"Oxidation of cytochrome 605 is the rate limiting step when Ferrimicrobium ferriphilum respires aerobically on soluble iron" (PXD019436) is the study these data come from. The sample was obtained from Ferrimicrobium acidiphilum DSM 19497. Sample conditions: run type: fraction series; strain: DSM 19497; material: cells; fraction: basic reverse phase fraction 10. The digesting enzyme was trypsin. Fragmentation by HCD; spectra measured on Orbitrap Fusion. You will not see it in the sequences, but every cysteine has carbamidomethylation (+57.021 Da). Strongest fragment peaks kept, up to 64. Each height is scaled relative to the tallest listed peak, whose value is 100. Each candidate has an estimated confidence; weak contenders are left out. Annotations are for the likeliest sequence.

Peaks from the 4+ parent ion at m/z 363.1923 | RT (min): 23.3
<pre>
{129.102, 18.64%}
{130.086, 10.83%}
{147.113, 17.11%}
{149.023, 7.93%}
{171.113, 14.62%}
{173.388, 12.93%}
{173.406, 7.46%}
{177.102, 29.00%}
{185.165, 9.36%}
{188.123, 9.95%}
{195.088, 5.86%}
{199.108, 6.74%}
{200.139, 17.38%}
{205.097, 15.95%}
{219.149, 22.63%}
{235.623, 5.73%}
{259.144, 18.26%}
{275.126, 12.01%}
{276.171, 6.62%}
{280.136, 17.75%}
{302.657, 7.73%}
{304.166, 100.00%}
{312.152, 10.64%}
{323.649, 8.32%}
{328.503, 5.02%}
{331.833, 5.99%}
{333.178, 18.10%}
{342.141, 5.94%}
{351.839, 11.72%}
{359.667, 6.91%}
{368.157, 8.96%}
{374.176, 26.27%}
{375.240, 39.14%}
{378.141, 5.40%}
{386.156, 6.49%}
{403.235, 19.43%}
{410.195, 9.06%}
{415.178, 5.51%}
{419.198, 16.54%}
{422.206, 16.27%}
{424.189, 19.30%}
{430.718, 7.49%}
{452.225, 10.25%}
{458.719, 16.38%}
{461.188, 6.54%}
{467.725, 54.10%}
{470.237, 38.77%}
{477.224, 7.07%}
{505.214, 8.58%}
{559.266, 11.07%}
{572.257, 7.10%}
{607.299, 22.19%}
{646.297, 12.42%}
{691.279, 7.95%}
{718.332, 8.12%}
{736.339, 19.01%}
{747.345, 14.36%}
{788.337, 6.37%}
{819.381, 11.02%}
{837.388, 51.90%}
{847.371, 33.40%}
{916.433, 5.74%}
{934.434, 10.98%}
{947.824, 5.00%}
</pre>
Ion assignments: 147.113 (y1+ +K) | 333.178 (y3+ +GE) | 470.237 (y4+ +H) | 235.623 (y4++) | 607.299 (y5+ +H) | 736.339 (y6+ +E) | 837.388 (y7+ +T) | 419.198 (y7++) | 934.434 (y8+ +P) | 467.725 (y8++) | 312.152 (y8+++) | 304.166 (b3+ +VGF) | 403.235 (b4+ +V) | 130.086 (y1-NH3+) | 452.225 (y4-H2O+) | 718.332 (y6-H2O+) | 359.667 (y6-H2O++) | 819.381 (y7-H2O+) | 410.195 (y7-H2O++) | 916.433 (y8-H2O+) | 458.719 (y8-H2O++) | 129.102 (a2+) | 276.171 (a3+) | 375.240 (a4+) | 171.113 (int(PT-CO)) | 177.102 (int(GF-CO)) | 195.088 (int(HG)) | 199.108 (int(PT)) | 205.097 (int(GF)) | 275.126 (int(HH)) | 368.157 (int(TEH)) | 461.188 (int(EHHG)) | 505.214 (int(TEHH))
Putative peptide: VGFVLPTEHHGEK
Assignment confidence: 99%
Modified residues: none | Chemical formula: C66H100N18O19 | Calculated mass: 1448.7412 Da | Error: -0.8 ppm | Share of listed intensity explained: 64% | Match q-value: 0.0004 | Protein: L-2,4-diaminobutyrate decarboxylase (ddc, A0A0D8FQK6) | Residues: 416-428 | Protein's organism: Ferrimicrobium acidiphilum | Termini: one end was not made by the enzyme | Order taken from the database: V1-F3, G11-E12